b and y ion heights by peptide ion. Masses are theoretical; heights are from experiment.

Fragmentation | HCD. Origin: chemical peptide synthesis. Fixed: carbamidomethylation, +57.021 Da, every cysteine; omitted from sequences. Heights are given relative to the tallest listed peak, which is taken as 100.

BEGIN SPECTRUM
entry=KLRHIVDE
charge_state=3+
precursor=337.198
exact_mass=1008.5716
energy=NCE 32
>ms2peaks
Mz:148.060, RelativeIntensity:78, assignment:y1 / Mz:263.087, RelativeIntensity:24, assignment:y2 / Mz:268.177, RelativeIntensity:100, assignment:b4²⁺
Mz:324.719, RelativeIntensity:91, assignment:b5²⁺ / Mz:374.253, RelativeIntensity:33, assignment:b6²⁺ / Mz:398.287, RelativeIntensity:30, assignment:b3
Mz:535.346, RelativeIntensity:96, assignment:b4 / Mz:648.430, RelativeIntensity:31, assignment:b5
END SPECTRUM

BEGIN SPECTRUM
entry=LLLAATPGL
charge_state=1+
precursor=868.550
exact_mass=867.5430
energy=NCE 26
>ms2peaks
Mz:227.175, RelativeIntensity:11, assignment:b2 / Mz:286.176, RelativeIntensity:68, assignment:y3 / Mz:340.259, RelativeIntensity:18, assignment:b3
Mz:387.224, RelativeIntensity:53, assignment:y4 / Mz:411.297, RelativeIntensity:20, assignment:b4 / Mz:458.261, RelativeIntensity:3, assignment:y5
Mz:482.334, RelativeIntensity:30, assignment:b5 / Mz:529.298, RelativeIntensity:4, assignment:y6 / Mz:583.381, RelativeIntensity:100, assignment:b6
Mz:642.382, RelativeIntensity:6, assignment:y7 / Mz:680.434, RelativeIntensity:4, assignment:b7 / Mz:737.456, RelativeIntensity:4, assignment:b8
END SPECTRUM

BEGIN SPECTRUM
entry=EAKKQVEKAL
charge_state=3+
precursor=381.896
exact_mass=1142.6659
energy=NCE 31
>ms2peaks
Mz:132.102, RelativeIntensity:100, assignment:y1 / Mz:203.139, RelativeIntensity:30, assignment:y2 / Mz:280.176, RelativeIntensity:6, assignment:y5²⁺
Mz:329.182, RelativeIntensity:40, assignment:b3 / Mz:331.234, RelativeIntensity:45, assignment:y3 / Mz:342.706, RelativeIntensity:5, assignment:b6²⁺
Mz:408.253, RelativeIntensity:9, assignment:y7²⁺ / Mz:457.277, RelativeIntensity:7, assignment:b4 / Mz:460.277, RelativeIntensity:36, assignment:y4
Mz:471.274, RelativeIntensity:21, assignment:b8²⁺ / Mz:472.300, RelativeIntensity:8, assignment:y8²⁺ / Mz:506.793, RelativeIntensity:73, assignment:b9²⁺
Mz:507.819, RelativeIntensity:15, assignment:y9²⁺ / Mz:559.345, RelativeIntensity:17, assignment:y5 / Mz:585.336, RelativeIntensity:4, assignment:b5
Mz:684.404, RelativeIntensity:16, assignment:b6 / Mz:815.499, RelativeIntensity:12, assignment:y7
END SPECTRUM

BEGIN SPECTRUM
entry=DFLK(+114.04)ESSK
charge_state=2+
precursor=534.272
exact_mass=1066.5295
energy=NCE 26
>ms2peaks
Mz:147.113, RelativeIntensity:8, assignment:y1 / Mz:234.145, RelativeIntensity:10, assignment:y2 / Mz:263.103, RelativeIntensity:65, assignment:b2
Mz:321.177, RelativeIntensity:16, assignment:y3 / Mz:376.187, RelativeIntensity:10, assignment:b3 / Mz:403.224, RelativeIntensity:47, assignment:y6²⁺
Mz:450.219, RelativeIntensity:37, assignment:y4 / Mz:476.759, RelativeIntensity:20, assignment:y7²⁺ / Mz:618.325, RelativeIntensity:7, assignment:b4
Mz:692.357, RelativeIntensity:100, assignment:y5 / Mz:747.367, RelativeIntensity:4, assignment:b5 / Mz:805.441, RelativeIntensity:100, assignment:y6
Mz:834.399, RelativeIntensity:3, assignment:b6 / Mz:921.431, RelativeIntensity:2, assignment:b7 / Mz:952.510, RelativeIntensity:1, assignment:y7
END SPECTRUM

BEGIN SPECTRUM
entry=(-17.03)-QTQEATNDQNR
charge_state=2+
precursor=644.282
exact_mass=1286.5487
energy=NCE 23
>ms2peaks
Mz:175.119, RelativeIntensity:7, assignment:y1 / Mz:213.087, RelativeIntensity:3, assignment:b2 / Mz:289.162, RelativeIntensity:12, assignment:y2
Mz:341.146, RelativeIntensity:36, assignment:b3 / Mz:409.691, RelativeIntensity:1, assignment:y7²⁺ / Mz:417.220, RelativeIntensity:14, assignment:y3
Mz:470.188, RelativeIntensity:77, assignment:b4 / Mz:474.212, RelativeIntensity:3, assignment:y8²⁺ / Mz:532.247, RelativeIntensity:24, assignment:y4
Mz:538.242, RelativeIntensity:8, assignment:y9²⁺ / Mz:541.225, RelativeIntensity:39, assignment:b5 / Mz:642.273, RelativeIntensity:19, assignment:b6
Mz:646.290, RelativeIntensity:55, assignment:y5 / Mz:747.338, RelativeIntensity:100, assignment:y6 / Mz:818.375, RelativeIntensity:61, assignment:y7
Mz:871.343, RelativeIntensity:2, assignment:b8 / Mz:947.418, RelativeIntensity:25, assignment:y8 / Mz:1113.444, RelativeIntensity:1, assignment:b10
END SPECTRUM

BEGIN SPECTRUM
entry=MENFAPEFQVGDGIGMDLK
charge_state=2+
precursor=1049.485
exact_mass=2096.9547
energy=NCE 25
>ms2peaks
Mz:147.113, RelativeIntensity:2, assignment:y1 / Mz:260.197, RelativeIntensity:4, assignment:y2 / Mz:261.090, RelativeIntensity:5, assignment:b2
Mz:375.133, RelativeIntensity:13, assignment:b3 / Mz:375.224, RelativeIntensity:2, assignment:y3 / Mz:522.202, RelativeIntensity:16, assignment:b4
Mz:563.286, RelativeIntensity:10, assignment:y5 / Mz:593.239, RelativeIntensity:34, assignment:b5 / Mz:733.391, RelativeIntensity:12, assignment:y7
Mz:753.369, RelativeIntensity:25, assignment:y14²⁺ / Mz:788.887, RelativeIntensity:8, assignment:y15²⁺ / Mz:848.418, RelativeIntensity:2, assignment:y8
Mz:862.422, RelativeIntensity:2, assignment:y16²⁺ / Mz:905.440, RelativeIntensity:19, assignment:y9 / Mz:919.443, RelativeIntensity:5, assignment:y17²⁺
Mz:966.403, RelativeIntensity:4, assignment:b8 / Mz:1004.508, RelativeIntensity:10, assignment:y10 / Mz:1094.461, RelativeIntensity:2, assignment:b9
Mz:1132.567, RelativeIntensity:8, assignment:y11 / Mz:1193.530, RelativeIntensity:5, assignment:b10 / Mz:1279.635, RelativeIntensity:9, assignment:y12
Mz:1408.678, RelativeIntensity:2, assignment:y13 / Mz:1505.730, RelativeIntensity:100, assignment:y14 / Mz:1576.768, RelativeIntensity:16, assignment:y15
END SPECTRUM

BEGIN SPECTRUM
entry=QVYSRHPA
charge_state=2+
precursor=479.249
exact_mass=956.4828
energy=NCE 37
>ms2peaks
Mz:187.108, RelativeIntensity:100, assignment:y2 / Mz:228.134, RelativeIntensity:4, assignment:b2 / Mz:324.167, RelativeIntensity:5, assignment:y3
Mz:480.268, RelativeIntensity:13, assignment:y4 / Mz:567.300, RelativeIntensity:26, assignment:y5 / Mz:634.331, RelativeIntensity:12, assignment:b5
Mz:730.363, RelativeIntensity:84, assignment:y6 / Mz:771.390, RelativeIntensity:12, assignment:b6 / Mz:829.432, RelativeIntensity:12, assignment:y7
END SPECTRUM

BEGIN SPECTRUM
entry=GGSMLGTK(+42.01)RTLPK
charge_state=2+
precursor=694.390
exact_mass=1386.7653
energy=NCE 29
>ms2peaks
Mz:147.113, RelativeIntensity:9, assignment:y1 / Mz:202.082, RelativeIntensity:10, assignment:b3 / Mz:244.166, RelativeIntensity:100, assignment:y2
Mz:333.123, RelativeIntensity:7, assignment:b4 / Mz:357.250, RelativeIntensity:3, assignment:y3 / Mz:446.207, RelativeIntensity:6, assignment:b5
Mz:471.790, RelativeIntensity:7, assignment:y8²⁺ / Mz:516.269, RelativeIntensity:8, assignment:b10²⁺ / Mz:528.332, RelativeIntensity:12, assignment:y9²⁺
Mz:593.852, RelativeIntensity:9, assignment:y10²⁺ / Mz:614.398, RelativeIntensity:3, assignment:y5 / Mz:621.337, RelativeIntensity:2, assignment:b12²⁺
Mz:637.368, RelativeIntensity:7, assignment:y11²⁺ / Mz:784.504, RelativeIntensity:7, assignment:y6 / Mz:885.552, RelativeIntensity:10, assignment:y7
Mz:930.483, RelativeIntensity:3, assignment:b9 / Mz:942.573, RelativeIntensity:60, assignment:y8 / Mz:1031.530, RelativeIntensity:11, assignment:b10
Mz:1055.657, RelativeIntensity:20, assignment:y9 / Mz:1144.614, RelativeIntensity:96, assignment:b11
END SPECTRUM

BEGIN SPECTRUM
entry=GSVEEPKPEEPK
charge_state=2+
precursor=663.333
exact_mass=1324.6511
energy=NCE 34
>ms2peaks
Mz:145.061, RelativeIntensity:6, assignment:b2 / Mz:147.113, RelativeIntensity:13, assignment:y1 / Mz:244.129, RelativeIntensity:13, assignment:b3
Mz:244.166, RelativeIntensity:97, assignment:y2 / Mz:373.172, RelativeIntensity:16, assignment:b4 / Mz:373.208, RelativeIntensity:4, assignment:y3
Mz:412.729, RelativeIntensity:11, assignment:y7²⁺ / Mz:502.214, RelativeIntensity:5, assignment:b5 / Mz:541.772, RelativeIntensity:8, assignment:y9²⁺
Mz:591.306, RelativeIntensity:12, assignment:y10²⁺ / Mz:599.304, RelativeIntensity:82, assignment:y5 / Mz:634.822, RelativeIntensity:4, assignment:y11²⁺
Mz:727.398, RelativeIntensity:10, assignment:y6 / Mz:824.451, RelativeIntensity:100, assignment:y7 / Mz:953.494, RelativeIntensity:22, assignment:y8
Mz:1082.500, RelativeIntensity:50, assignment:b10 / Mz:1181.605, RelativeIntensity:3, assignment:y10
END SPECTRUM

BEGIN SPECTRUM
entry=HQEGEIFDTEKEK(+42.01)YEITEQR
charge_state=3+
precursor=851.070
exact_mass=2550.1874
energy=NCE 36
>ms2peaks
Mz:175.119, RelativeIntensity:39, assignment:y1 / Mz:266.125, RelativeIntensity:69, assignment:b2 / Mz:303.178, RelativeIntensity:72, assignment:y2
Mz:395.167, RelativeIntensity:7, assignment:b3 / Mz:432.220, RelativeIntensity:5, assignment:y3 / Mz:533.268, RelativeIntensity:52, assignment:y4
Mz:581.231, RelativeIntensity:42, assignment:b5 / Mz:646.352, RelativeIntensity:56, assignment:y5 / Mz:683.354, RelativeIntensity:23, assignment:y10²⁺
Mz:694.315, RelativeIntensity:40, assignment:b6 / Mz:775.394, RelativeIntensity:67, assignment:y6 / Mz:807.376, RelativeIntensity:5, assignment:b13²⁺
Mz:841.384, RelativeIntensity:8, assignment:b7 / Mz:929.447, RelativeIntensity:8, assignment:y14²⁺ / Mz:938.458, RelativeIntensity:100, assignment:y7
Mz:956.411, RelativeIntensity:23, assignment:b8 / Mz:1108.563, RelativeIntensity:83, assignment:y8 / Mz:1237.606, RelativeIntensity:69, assignment:y9
Mz:1365.701, RelativeIntensity:35, assignment:y10 / Mz:1494.743, RelativeIntensity:8, assignment:y11 / Mz:1595.791, RelativeIntensity:9, assignment:y12
Mz:1710.818, RelativeIntensity:6, assignment:y13
END SPECTRUM

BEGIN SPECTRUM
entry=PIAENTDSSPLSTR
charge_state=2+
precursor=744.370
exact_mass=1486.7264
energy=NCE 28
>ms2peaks
Mz:175.119, RelativeIntensity:5, assignment:y1 / Mz:211.144, RelativeIntensity:59, assignment:b2 / Mz:276.167, RelativeIntensity:6, assignment:y2
Mz:282.181, RelativeIntensity:40, assignment:b3 / Mz:363.199, RelativeIntensity:13, assignment:y3 / Mz:411.224, RelativeIntensity:31, assignment:b4
Mz:476.283, RelativeIntensity:2, assignment:y4 / Mz:525.267, RelativeIntensity:12, assignment:b5 / Mz:539.262, RelativeIntensity:2, assignment:y10²⁺
Mz:573.336, RelativeIntensity:33, assignment:y5 / Mz:626.314, RelativeIntensity:5, assignment:b6 / Mz:639.302, RelativeIntensity:6, assignment:y12²⁺
Mz:660.367, RelativeIntensity:17, assignment:y6 / Mz:695.844, RelativeIntensity:5, assignment:y13²⁺ / Mz:741.341, RelativeIntensity:13, assignment:b7
Mz:747.400, RelativeIntensity:40, assignment:y7 / Mz:828.373, RelativeIntensity:2, assignment:b8 / Mz:862.427, RelativeIntensity:38, assignment:y8
Mz:915.405, RelativeIntensity:5, assignment:b9 / Mz:963.474, RelativeIntensity:35, assignment:y9 / Mz:1077.517, RelativeIntensity:49, assignment:y10
Mz:1125.542, RelativeIntensity:2, assignment:b11 / Mz:1206.560, RelativeIntensity:37, assignment:y11 / Mz:1277.597, RelativeIntensity:100, assignment:y12
Mz:1390.681, RelativeIntensity:7, assignment:y13
END SPECTRUM